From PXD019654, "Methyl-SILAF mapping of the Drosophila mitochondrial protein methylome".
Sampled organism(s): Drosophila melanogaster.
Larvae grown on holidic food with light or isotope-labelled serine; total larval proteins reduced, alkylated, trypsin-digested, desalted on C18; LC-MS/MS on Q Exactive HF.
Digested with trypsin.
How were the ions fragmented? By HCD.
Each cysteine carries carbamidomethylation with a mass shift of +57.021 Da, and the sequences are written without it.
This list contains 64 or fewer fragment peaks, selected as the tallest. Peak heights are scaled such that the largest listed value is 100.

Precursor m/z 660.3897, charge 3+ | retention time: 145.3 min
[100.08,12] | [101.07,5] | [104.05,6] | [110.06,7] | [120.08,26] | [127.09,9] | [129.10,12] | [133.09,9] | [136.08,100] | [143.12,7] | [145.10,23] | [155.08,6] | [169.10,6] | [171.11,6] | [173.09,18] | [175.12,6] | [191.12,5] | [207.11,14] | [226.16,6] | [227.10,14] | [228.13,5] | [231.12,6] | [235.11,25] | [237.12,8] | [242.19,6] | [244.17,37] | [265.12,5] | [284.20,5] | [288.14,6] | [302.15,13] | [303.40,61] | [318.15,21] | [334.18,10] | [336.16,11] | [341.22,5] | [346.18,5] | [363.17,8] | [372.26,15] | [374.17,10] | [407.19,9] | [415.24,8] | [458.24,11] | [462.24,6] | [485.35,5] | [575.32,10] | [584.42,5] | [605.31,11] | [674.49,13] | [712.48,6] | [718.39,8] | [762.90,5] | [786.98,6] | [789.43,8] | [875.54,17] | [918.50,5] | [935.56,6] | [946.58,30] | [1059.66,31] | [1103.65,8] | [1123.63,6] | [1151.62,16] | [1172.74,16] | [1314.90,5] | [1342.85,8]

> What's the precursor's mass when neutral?
Applying (m/z − 1.00728) × 3 yields 1978.147 Da.

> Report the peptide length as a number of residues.
A total of 18 residues.

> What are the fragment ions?
244.17 [y(2) +PK], 372.26 [y(3) +K], 485.35 [y(4) +L], 584.42 [y(5) +V], 712.48 [y(6) +Q], 875.54 [y(7) +Y], 946.58 [y(8) +A], 1059.66 [y(9) +I], 1172.74 [y(10) +L], 1342.85 [y(12) +GL], 786.98 [y(14)++ +VM], 173.09 [b(2) +AT], 336.16 [b(3) +Y], 407.19 [b(4) +A], 129.10 [y(1)-H2O], 226.16 [y(2)-H2O], 284.20 [y(5)-NH3++], 155.08 [b(2)-H2O], 318.15 [b(3)-H2O], 145.10 [a(2)], 143.12 [int AV-CO], 171.11 [int AV], 207.11 [int YA-CO], 228.13 [int QV], 231.12 [int VM], 235.11 [int YA], 237.12 [int TY-CO], 242.19 [int LK], 265.12 [int TY], 288.14 [int VMG], 302.15 [int AVM], 334.18 [int YAV], 341.22 [int QVL], 363.17 [int AYQ], 415.24 [int MGLL], 462.24 [int AYQV], 101.07 [Q immonium], 104.05 [M immonium], 136.08 [Y immonium]

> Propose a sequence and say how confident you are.
ATYAVMGLLIAYQVLKPK
P(correct): 0.99

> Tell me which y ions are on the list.
y2, y3, y4, y5, y6, y7, y8, y9, y10, y12 and y14.

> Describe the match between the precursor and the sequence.
By calculation the m/z is 660.3848, which means an error of +7.4 ppm.

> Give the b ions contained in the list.
b2, b3 and b4.